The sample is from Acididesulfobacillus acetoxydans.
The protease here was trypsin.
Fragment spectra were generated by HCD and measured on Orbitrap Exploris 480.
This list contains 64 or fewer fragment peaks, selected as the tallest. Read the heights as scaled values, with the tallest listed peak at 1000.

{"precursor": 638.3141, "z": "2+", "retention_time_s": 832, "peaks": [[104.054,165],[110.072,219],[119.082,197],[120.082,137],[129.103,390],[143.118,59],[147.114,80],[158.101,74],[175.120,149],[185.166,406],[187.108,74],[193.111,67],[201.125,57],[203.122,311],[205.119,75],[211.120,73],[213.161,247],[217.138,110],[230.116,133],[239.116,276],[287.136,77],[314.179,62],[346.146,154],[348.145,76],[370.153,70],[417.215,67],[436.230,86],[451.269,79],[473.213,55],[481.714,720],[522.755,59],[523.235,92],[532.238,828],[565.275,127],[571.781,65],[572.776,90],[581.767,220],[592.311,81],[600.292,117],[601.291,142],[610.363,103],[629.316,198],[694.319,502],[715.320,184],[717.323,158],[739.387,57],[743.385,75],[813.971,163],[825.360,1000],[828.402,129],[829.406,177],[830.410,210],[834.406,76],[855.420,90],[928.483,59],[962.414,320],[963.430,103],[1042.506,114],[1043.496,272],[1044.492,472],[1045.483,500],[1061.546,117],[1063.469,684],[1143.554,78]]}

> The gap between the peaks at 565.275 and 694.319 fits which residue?
Delta = 129.044; match: glutamate (E) (residue mass 129.043).

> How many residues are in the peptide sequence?
It has 10 residues.

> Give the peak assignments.
175.120 (y1), 436.230 (y3), 565.275 (y4), 694.319 (y5), 825.360 (y6), 962.414 (y7), 481.714 (y7²⁺), 1063.469 (y8), 532.238 (y8²⁺), 581.767 (y9²⁺), 213.161 (b2), 451.269 (b4), 523.235 (y8-H2O²⁺), 185.166 (a2), 201.125 (int(VT)), 211.120 (int(TH-CO)), 239.116 (int(TH)), 104.054 (imm. M), 110.072 (imm. H), 120.082 (imm. F)

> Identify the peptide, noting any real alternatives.
IVTHMEEFNR (0.99)